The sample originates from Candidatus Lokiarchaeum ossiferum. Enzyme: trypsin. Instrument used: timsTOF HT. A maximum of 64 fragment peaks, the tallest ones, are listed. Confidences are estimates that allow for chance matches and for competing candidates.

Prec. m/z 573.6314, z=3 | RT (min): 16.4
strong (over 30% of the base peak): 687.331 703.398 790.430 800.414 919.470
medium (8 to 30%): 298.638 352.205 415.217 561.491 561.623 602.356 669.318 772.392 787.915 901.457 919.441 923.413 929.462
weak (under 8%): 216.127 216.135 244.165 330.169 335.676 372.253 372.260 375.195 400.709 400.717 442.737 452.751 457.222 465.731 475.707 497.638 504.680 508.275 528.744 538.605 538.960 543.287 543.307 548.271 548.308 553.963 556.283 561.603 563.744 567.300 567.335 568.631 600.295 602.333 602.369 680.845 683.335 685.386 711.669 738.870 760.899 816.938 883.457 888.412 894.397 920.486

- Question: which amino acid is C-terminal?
  Lysine, K.

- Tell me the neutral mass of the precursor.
  Evaluating 3 × (m/z − 1.00728) gives 1717.872 Da.

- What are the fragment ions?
  244.165 -> y2 +PK, 372.260 -> y3 +K, 602.356 -> y5 +ET, 703.398 -> y6 +T, 352.205 -> y6^2, 790.430 -> y7 +S, 919.470 -> y8 +E, 787.915 -> y14^2, 687.331 -> b7, 800.414 -> b8 +I, 400.709 -> b8^2, 929.462 -> b9 +E, 685.386 -> y6-18, 901.457 -> y8-18, 669.318 -> b7-18, 216.135 -> int. SK

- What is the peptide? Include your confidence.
  SGSKPTEIESTETKPK
Confidence: almost certain

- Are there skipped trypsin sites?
  There are none.